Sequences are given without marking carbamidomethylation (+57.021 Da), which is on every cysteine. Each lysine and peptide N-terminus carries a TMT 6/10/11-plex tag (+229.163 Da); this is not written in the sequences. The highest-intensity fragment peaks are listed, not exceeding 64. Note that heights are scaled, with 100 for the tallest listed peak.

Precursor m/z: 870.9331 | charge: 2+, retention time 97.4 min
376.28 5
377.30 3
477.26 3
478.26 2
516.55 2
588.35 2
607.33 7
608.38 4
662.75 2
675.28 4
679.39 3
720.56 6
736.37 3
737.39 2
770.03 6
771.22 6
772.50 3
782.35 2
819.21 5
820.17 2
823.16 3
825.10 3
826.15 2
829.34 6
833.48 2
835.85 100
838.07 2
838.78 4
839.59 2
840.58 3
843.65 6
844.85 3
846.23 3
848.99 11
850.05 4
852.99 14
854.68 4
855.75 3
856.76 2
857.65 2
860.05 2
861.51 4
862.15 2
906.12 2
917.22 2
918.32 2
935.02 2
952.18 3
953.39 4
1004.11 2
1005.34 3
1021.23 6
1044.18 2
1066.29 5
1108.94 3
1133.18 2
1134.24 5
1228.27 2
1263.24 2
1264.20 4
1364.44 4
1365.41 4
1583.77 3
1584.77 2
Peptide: FTEIWCPQSTSR
Estimated probability: 99%
Lower-ranked matches: none found
Mods: only the fixed ones | Elemental formula: C74[13C]4H118N19[15N]O23S | Theoretical neutral mass: 1739.8504 Da | Precursor mass error: +0.7 ppm | Explained intensity: 10% | Backbone bonds with an ion: 4 of 11 | Taxon: Homo sapiens | Neutral mass: 1739.852 Da
Fragment assignments: 607.33 -> b3, 1021.23 -> y8, 1066.29 -> b6, 1365.41 -> y11 isotope, 1364.44 -> y11, 675.28 -> y6

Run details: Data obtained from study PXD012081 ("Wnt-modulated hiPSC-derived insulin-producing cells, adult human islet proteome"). Taxon: Homo sapiens. Recorded for this sample: run type: fraction series; material: hiPSC-derived pancreatic endocrine cells and adult pancreatic islets (mixed in TMT pool); extract: basic pH reversed-phase peptide fraction. Proteins were digested with trypsin. These are CID spectra acquired on Orbitrap Fusion. Fragment m/z values are accurate only to about 0.5.